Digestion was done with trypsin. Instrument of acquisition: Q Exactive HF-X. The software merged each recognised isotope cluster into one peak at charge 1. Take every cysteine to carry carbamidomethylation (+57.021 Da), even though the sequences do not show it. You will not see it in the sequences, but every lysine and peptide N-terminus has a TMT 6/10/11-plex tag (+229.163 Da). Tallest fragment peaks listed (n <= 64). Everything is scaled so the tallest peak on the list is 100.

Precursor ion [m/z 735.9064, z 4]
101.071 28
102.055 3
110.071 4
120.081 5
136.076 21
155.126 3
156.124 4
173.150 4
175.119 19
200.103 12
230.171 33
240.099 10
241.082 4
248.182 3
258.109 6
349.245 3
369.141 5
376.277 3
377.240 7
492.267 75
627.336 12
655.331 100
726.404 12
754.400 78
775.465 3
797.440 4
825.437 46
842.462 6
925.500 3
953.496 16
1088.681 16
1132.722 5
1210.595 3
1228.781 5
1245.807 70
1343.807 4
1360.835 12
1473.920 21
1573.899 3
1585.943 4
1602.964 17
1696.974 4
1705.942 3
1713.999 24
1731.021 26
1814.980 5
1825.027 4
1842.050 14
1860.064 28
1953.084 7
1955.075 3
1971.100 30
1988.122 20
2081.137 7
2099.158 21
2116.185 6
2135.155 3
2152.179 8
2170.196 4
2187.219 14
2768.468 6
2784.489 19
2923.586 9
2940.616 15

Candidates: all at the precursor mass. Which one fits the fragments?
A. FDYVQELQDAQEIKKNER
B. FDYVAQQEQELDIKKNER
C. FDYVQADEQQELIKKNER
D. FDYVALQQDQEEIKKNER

FDYVAQQEQELDIKKNER, option B. b and y ions matched: 9 for A, 19 for B, 11 for C and 11 for D.

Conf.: 99%
Annotated peaks: {"101.07": "Imm-Q", "102.06": "Imm-E", "120.08": "Imm-F", "136.08": "Imm-Y", "175.12": "y1", "200.10": "AQ internal", "230.17": "tag ion", "240.10": "QE-H2O internal", "258.11": "QE internal", "349.25": "a1", "377.24": "b1", "492.27": "b2", "627.34": "a3", "655.33": "b3", "726.40": "a4", "754.40": "b4", "775.47": "y4", "797.44": "a5", "825.44": "b5", "925.50": "a6", "953.50": "b6", "1132.72": "y5", "1210.60": "b8", "1228.78": "y6-NH3", "1245.81": "y6", "1343.81": "y7-NH3", "1360.84": "y7", "1473.92": "y8", "1585.94": "y9-NH3", "1602.96": "y9", "1714.00": "y10-NH3", "1731.02": "y10", "1842.05": "y11-H2O", "1860.06": "y11", "1971.10": "y12-NH3", "1988.12": "y12", "2099.16": "y13-NH3", "2116.19": "y13", "2170.20": "y14-NH3", "2187.22": "y14", "2940.62": "parent"}